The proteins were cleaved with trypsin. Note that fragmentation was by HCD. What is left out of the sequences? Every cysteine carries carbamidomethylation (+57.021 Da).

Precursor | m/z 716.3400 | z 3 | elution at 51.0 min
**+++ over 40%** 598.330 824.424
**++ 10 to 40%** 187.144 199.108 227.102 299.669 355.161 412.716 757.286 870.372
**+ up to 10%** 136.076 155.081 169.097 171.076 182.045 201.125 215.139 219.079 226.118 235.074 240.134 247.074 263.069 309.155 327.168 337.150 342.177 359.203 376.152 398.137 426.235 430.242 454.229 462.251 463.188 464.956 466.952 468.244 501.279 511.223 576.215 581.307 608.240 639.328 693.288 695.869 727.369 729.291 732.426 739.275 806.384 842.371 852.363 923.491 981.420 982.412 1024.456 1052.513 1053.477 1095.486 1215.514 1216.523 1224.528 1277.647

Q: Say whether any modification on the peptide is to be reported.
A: Yes, the peptide is modified: oxidation on M2.

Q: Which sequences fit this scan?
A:
* DM(ox)ISMYLPGAEVPEPAAPSR: firm

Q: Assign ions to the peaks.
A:
- Imm-Y, 136.08
- internal PG, 155.08
- internal PA, 169.10
- internal PE-CO, 199.11
- internal IS, 201.13
- internal SM, 219.08
- internal PGA, 226.12
- internal PE, 227.10
- a2, 235.07
- internal PAA, 240.13
- b2, 263.07
- y6(2+), 299.67
- internal AAPS, 327.17
- y3-NH3, 342.18
- internal PGAE, 355.16
- y3, 359.20
- b3, 376.15
- y8(2+), 412.72
- y4, 430.24
- internal PGAEV, 454.23
- y9(2+), 462.25
- b4, 463.19
- y5, 501.28
- b5-H2O, 576.22
- y6-NH3, 581.31
- y6, 598.33
- y13(2+), 639.33
- b6-CH4SO, 693.29
- y14(2+), 695.87
- y7, 727.37
- a6, 729.29
- b6-H2O, 739.28
- b6, 757.29
- y8, 824.42
- b7-H2O, 852.36
- b7, 870.37
- y9, 923.49
- b9, 1024.46
- b10, 1095.49
- b11, 1224.53
- y13, 1277.65

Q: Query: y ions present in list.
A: y3, y4, y5, y6, y7, y8, y9, y13 and y14.